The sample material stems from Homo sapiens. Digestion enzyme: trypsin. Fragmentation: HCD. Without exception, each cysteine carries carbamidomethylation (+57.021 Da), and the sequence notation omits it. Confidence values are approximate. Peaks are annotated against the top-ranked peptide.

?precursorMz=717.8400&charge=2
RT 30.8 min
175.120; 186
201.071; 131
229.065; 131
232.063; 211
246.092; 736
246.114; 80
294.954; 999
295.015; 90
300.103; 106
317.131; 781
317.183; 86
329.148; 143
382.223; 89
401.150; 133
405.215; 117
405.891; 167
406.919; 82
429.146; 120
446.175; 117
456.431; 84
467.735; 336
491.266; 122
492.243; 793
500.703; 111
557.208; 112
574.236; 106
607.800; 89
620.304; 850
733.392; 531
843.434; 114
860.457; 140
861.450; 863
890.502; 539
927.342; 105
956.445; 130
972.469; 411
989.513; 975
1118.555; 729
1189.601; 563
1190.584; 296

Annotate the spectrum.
{"y1": 175.120, "y3": 405.215, "y4": 492.243, "y5": 620.304, "y6": 733.392, "y7": 861.450, "y8": 989.513, "y9": 1118.555, "y10": 1189.601, "b2": 246.092, "b3": 317.131, "b4": 446.175, "b5": 574.236, "y7-H2O": 843.434, "y8-NH3": 972.469, "b2-NH3": 229.065, "b3-NH3": 300.103, "b4-NH3": 429.146, "b5-NH3": 557.208, "internal AEQ": 329.148}

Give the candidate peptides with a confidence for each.
MNAEQQLQSTQ(+0.98)R (85%) / MNAEQQLQ(+0.98)STQR (15%)

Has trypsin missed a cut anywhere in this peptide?
It has none.

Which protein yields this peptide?
TRAF3-interacting JNK-activating modulator (TRAF3IP3, Q9Y228), residues 295 to 306.

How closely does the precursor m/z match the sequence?
m/z (calc) = 717.8357; error = +6.0 ppm.

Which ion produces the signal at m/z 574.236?
That peak, m/z 574.236, is b5: the first 5 residues (MNAEQ), charge 1+.